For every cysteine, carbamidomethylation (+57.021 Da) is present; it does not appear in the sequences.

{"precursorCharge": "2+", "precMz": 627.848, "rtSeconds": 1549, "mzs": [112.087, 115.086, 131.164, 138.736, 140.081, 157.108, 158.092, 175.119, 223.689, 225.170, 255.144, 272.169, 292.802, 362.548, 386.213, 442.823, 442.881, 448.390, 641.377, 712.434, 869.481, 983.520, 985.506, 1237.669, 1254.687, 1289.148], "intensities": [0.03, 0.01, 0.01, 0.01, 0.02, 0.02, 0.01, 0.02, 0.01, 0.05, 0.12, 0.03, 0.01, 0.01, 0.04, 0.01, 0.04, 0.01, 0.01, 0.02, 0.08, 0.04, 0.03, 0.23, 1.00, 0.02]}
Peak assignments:
| m/z | ion |
|---|---|
| 112.087 | Imm-R-NH3 |
| 157.108 | y1-H2O |
| 158.092 | y1-NH3 |
| 175.119 | y1 |
| 255.144 | y2-NH3 |
| 272.169 | y2 |
| 386.213 | y3 |
| 641.377 | b6 |
| 869.481 | b8 |
| 983.520 | b9 |
| 985.506 | y9 |
| 1254.687 | precursor |
Possible peptides:
1) RLSNAVVENPR: 99%
Modified residues: none
Chemical formula: C52H91N19O17
Bonds covered: 5 of 10
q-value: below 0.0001
Measured neutral mass: 1253.681 Da
Order not shown by the fragments: R1-L2, S3-V6, V7-E8

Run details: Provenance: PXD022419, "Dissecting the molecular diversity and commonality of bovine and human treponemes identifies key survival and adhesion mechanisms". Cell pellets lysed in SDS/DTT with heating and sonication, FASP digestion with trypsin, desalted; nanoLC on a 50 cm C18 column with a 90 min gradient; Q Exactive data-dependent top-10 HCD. The sample: material: cell pellet. The digesting enzyme was trypsin. The peptides were measured on Q Exactive.